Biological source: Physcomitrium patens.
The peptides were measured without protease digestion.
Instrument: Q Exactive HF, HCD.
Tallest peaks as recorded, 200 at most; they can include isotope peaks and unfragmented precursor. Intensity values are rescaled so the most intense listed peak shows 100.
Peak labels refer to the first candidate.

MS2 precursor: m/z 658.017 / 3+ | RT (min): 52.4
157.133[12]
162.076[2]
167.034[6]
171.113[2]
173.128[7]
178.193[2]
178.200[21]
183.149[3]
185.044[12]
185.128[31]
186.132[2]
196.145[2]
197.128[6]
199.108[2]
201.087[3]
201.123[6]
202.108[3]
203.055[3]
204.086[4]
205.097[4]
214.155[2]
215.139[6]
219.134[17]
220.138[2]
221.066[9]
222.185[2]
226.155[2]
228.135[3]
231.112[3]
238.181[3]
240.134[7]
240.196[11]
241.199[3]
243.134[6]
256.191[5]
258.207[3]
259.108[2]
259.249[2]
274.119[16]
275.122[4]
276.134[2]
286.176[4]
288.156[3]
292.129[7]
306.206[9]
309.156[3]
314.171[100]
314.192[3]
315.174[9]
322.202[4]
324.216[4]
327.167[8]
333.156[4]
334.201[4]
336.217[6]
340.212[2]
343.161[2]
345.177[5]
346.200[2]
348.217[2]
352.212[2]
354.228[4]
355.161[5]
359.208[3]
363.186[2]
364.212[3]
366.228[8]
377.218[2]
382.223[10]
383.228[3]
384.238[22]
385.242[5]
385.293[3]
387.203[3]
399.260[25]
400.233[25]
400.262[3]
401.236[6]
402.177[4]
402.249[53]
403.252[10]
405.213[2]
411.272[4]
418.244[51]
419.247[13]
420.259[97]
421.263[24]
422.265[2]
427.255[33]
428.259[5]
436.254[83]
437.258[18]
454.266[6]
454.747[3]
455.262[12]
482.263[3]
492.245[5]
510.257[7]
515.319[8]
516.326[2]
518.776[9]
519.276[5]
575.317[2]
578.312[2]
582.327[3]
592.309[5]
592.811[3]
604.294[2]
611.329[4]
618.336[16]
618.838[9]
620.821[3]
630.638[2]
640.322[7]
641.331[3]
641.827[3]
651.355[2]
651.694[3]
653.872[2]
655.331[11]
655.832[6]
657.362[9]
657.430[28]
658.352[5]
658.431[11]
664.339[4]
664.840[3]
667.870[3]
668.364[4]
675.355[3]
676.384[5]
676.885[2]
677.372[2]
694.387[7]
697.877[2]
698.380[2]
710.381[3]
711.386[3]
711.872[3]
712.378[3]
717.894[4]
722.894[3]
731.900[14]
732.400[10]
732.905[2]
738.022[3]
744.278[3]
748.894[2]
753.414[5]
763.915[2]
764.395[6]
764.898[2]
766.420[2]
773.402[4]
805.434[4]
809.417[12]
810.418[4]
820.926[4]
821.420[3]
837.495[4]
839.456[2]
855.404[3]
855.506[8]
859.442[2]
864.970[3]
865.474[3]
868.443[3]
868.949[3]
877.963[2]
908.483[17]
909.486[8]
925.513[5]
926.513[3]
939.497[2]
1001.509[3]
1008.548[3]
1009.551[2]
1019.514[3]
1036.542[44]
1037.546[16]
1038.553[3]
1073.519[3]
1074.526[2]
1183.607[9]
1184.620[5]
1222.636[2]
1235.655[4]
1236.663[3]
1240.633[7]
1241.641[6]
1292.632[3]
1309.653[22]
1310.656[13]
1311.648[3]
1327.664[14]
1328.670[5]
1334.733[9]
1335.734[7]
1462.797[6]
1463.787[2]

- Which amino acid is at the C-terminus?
  Serine [S].

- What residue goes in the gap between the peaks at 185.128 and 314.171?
  The gap is 129.043, which matches glutamate (E), residue mass 129.043.

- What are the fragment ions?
  y2+ +LS 219.134, y4+ +GS 363.186, y5+ +F 510.257, y15++ 773.402, b2+ +IA 185.128, b3+ +E 314.171, b4+ +I 427.255, b7+ +PTQ 753.414, b12+ 1235.655, b12++ 618.336, b13+ +V 1334.733, b13++ 667.870, b14+ +Q 1462.797, b14++ 731.900, b15++ +F 805.434, y2-H2O+ 201.123, y3-H2O+ 288.156, y4-H2O+ 345.177, y5-H2O+ 492.245, y11-H2O+ 1073.519, y15-H2O++ 764.395, b14-H2O++ 722.894, a2+ 157.133, a3+ 286.176, a4+ 399.260, internal PAA 240.134, internal FGS-H2O 274.119, internal FGS 292.129, internal PTQ-H2O 309.156, internal PTQ 327.167, internal QFG 333.156, internal DVQ 343.161, internal PAAD 355.161, internal FGSL 405.213, internal PTQK 455.262, b2+ M+1 186.132, y2+ M+1 220.138, internal FGS-H2O M+1 275.122, b3+ M+1 315.174, a4+ M+1 400.262, b4+ M+1 428.259, b12++ M+1 618.838, b14++ M+1 732.400, b14++ M+2 732.905, y15-H2O++ M+1 764.898, y11-H2O+ M+1 1074.526, b12+ M+1 1236.663, b13+ M+1 1335.734

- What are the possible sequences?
    IAEIPTQKPAADVQFGSLS | 99%

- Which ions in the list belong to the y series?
  y2, y4, y5 and y15.